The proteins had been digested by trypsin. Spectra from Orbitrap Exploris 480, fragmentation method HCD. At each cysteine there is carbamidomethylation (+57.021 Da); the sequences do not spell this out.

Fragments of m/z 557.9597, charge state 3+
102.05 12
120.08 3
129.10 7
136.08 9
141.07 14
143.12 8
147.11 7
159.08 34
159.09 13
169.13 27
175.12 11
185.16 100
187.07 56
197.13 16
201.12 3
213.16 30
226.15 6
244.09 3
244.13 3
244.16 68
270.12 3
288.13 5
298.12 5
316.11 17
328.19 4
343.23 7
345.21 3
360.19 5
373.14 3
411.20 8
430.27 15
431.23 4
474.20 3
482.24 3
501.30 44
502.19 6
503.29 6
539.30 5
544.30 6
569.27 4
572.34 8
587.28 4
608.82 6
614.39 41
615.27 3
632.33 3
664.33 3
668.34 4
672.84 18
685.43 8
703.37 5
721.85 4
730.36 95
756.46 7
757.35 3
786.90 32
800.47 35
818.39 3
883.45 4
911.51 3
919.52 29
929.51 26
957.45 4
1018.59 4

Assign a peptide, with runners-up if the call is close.
- VLDQEIRDAEQSLR: almost certain

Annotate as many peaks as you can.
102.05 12 immonium E
120.08 3 none
129.10 7 none
136.08 9 none
141.07 14 none
143.12 8 none
147.11 7 none
159.08 34 none
159.09 13 none
169.13 27 none
175.12 11 y1
185.16 100 a2
187.07 56 none
197.13 16 none
201.12 3 none
213.16 30 b2
226.15 6 none
244.09 3 none
244.13 3 none
244.16 68 none
270.12 3 none
288.13 5 none
298.12 5 none
316.11 17 none
328.19 4 b3
343.23 7 none
345.21 3 none
360.19 5 none
373.14 3 internal DQE
411.20 8 none
430.27 15 none
431.23 4 none
474.20 3 none
482.24 3 none
501.30 44 none
502.19 6 none
503.29 6 y4
539.30 5 none
544.30 6 y9++
569.27 4 none
572.34 8 none
587.28 4 none
608.82 6 y10++
614.39 41 none
615.27 3 none
632.33 3 y5
664.33 3 y11-NH3++
668.34 4 none
672.84 18 y11++
685.43 8 none
703.37 5 y6
721.85 4 y12-NH3++
730.36 95 y12++
756.46 7 none
757.35 3 none
786.90 32 y13++
800.47 35 none
818.39 3 y7
883.45 4 none
911.51 3 none
919.52 29 none
929.51 26 none
957.45 4 none
1018.59 4 none
Likely also present: GEEWLASVPK, 2+, precursor 558.29. Ions: 147.11 y1 | 187.07 b2 | 244.16 y2 | 316.11 b3 | 343.23 y3 | 430.27 y4 | 501.30 y5 | 502.19 b4 | 614.39 y6 | 615.27 b5 | 800.47 y7 | 929.51 y8